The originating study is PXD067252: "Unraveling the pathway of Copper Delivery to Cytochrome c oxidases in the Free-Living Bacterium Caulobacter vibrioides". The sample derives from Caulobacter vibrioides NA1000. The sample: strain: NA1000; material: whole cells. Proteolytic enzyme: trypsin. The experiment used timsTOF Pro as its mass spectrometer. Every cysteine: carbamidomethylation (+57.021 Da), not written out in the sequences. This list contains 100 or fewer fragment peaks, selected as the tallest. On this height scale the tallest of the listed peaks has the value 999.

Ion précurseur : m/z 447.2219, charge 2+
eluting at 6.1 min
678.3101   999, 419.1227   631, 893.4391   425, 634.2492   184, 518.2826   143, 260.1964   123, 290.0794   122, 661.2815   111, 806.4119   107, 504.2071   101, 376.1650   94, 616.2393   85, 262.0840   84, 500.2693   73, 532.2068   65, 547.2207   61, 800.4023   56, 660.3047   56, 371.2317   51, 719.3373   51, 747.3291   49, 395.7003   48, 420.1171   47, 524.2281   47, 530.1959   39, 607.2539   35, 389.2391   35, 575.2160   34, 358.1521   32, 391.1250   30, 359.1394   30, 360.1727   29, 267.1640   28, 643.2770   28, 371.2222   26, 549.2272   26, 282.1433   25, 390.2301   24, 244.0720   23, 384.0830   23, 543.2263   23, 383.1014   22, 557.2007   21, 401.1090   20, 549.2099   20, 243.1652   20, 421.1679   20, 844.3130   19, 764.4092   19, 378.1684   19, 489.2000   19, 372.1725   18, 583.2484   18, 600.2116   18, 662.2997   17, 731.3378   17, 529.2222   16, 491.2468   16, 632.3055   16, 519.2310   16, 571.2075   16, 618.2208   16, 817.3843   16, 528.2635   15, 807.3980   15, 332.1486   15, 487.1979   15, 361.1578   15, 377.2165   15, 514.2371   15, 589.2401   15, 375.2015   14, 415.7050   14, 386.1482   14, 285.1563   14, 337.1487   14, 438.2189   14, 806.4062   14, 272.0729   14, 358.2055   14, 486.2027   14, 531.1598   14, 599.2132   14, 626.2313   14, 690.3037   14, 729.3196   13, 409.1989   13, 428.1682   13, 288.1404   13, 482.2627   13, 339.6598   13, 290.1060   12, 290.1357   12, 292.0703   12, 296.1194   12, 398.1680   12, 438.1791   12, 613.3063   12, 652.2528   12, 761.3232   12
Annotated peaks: 260.1964 = y2 +IK, 389.2391 = y3 +E, 518.2826 = y4 +E, 678.3101 = y5 +C, 339.6598 = y5^2, 806.4062 = y6 +K, 376.1650 = b3 +SKC, 634.2492 = b5 +EE, 747.3291 = b6 +I, 371.2317 = y3-H2O, 500.2693 = y4-H2O, 660.3047 = y5-H2O, 661.2815 = y5-NH3, 358.1521 = b3-H2O, 359.1394 = b3-NH3, 487.1979 = b4-H2O, 616.2393 = b5-H2O, 729.3196 = b6-H2O, 719.3373 = a6, 438.2189 = p-H2O^2, 893.4391 = p, 262.0840 = internal-CE-CO, 290.0794 = internal-CE, 401.1090 = internal-CEE-H2O, 419.1227 = internal-CEE, 532.2068 = internal-CEEI, 547.2207 = internal-KCEE
Sequence: SKCEEIK
Confidence in the match: 99%
Molecular formula: C36H64N10O14S | Theoretical neutral mass: 892.4324 Da | Precursor mass error: -3.5 ppm | Explained intensity: 69% | Cleavages seen: 6 of 6 | Order not shown by the fragments: none